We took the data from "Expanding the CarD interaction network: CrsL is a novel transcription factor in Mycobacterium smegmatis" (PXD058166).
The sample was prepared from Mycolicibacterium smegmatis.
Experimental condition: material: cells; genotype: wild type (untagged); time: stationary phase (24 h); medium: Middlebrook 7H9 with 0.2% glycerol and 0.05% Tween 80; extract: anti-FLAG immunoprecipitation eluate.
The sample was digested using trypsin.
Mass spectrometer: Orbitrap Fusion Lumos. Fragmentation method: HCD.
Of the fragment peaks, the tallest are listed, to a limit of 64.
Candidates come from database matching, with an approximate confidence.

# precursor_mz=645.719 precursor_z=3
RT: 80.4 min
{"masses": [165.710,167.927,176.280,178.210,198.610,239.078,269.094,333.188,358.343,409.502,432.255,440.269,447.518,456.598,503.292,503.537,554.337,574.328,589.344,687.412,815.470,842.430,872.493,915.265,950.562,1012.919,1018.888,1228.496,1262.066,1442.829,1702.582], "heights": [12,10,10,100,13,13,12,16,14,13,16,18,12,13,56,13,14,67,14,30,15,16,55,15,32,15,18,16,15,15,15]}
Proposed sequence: IGVPSALALGALGGALAAVASR (confidence 90%)
Mods: none; Molecular formula: C86H151N25O25; Calculated mass: 1934.1313 Da; Bonds covered: 8 of 21; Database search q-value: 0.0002; Observed mass: 1934.135 Da; Order taken from the database: I1-A11, G14-A15, A20-R22
Annotated peaks:
333.188: y3+
432.255: y4+
503.292: y5+
574.328: y6+
687.412: y7+
815.470: y9+
872.493: y10+
950.562: b11+